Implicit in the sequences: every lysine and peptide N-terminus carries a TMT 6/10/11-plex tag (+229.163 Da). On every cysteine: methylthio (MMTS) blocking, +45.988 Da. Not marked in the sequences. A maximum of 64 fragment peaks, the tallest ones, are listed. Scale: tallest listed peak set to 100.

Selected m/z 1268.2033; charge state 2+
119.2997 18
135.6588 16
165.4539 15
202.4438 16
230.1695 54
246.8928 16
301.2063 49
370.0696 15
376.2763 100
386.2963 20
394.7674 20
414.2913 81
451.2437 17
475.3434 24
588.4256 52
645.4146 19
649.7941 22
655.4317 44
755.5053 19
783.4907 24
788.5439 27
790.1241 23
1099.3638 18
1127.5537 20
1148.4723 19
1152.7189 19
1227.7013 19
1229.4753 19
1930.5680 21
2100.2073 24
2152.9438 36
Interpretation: AILQQLGLNSTCDDSILVK
Estimated confidence: highly likely, 90%
Modified residues: only the fixed ones
Theoretical neutral mass: 2534.3854 Da
Precursor error: +2.6 ppm
Backbone bonds with an ion: 8 of 18
Taxon: Oryctolagus cuniculus
Residues whose order the peaks leave open: L3-Q4, L6-D14, S15-I16
Ions assigned: 230.1695 = intact tag; 301.2063 = b1; 376.2763 = y1; 386.2963 = a2; 414.2913 = b2; 475.3434 = y2; 588.4256 = y3; 655.4317 = b4; 783.4907 = b5; 788.5439 = y5

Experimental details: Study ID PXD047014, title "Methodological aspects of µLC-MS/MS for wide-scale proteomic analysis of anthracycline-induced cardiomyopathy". The biological material was derived from Oryctolagus cuniculus. Recorded for this sample: strain: New Zealand White; material: left ventricular myocardium; tmt channels: daunorubicin-treated and saline control, 3 animals each. The peptides come from proteins digested with trypsin. Spectra were acquired by HCD fragmentation; the instrument was Q Exactive.